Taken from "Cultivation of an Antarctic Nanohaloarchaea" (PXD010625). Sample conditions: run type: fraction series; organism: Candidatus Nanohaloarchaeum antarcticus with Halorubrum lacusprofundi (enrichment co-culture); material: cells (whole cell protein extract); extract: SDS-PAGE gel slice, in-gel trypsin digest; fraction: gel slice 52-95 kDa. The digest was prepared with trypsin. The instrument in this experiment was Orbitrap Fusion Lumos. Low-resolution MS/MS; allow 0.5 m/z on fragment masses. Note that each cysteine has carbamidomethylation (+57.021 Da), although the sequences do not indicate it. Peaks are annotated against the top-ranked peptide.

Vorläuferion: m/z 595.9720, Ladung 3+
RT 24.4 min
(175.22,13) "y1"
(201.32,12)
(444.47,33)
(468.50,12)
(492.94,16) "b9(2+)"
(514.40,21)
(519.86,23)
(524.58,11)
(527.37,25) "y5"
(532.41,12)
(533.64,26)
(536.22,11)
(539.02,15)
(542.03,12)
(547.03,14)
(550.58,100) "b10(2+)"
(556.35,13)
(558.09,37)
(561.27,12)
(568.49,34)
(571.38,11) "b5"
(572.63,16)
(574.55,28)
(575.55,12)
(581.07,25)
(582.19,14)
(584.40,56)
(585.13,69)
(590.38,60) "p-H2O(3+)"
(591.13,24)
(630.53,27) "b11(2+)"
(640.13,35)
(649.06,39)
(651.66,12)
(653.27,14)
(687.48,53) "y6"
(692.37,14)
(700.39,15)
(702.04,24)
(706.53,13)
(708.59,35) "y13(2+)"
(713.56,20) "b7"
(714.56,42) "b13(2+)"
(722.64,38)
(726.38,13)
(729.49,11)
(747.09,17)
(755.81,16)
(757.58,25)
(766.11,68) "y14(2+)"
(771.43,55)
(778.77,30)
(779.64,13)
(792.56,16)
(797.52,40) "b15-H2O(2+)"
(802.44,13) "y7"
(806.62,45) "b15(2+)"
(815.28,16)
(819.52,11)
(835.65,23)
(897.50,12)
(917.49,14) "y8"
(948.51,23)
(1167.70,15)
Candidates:
#1 VRDLSAARDDCPAIAR (99%)
PTMs: only the fixed ones | Formula: C72H124N26O25S | Calculated mass: 1784.8952 Da | Backbone bonds with an ion: 10 of 15 | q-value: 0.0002 | Precursor neutral mass: 1784.894 Da | Order not shown by the fragments: V1-R2, L4-S5, P12-A13, I14-A15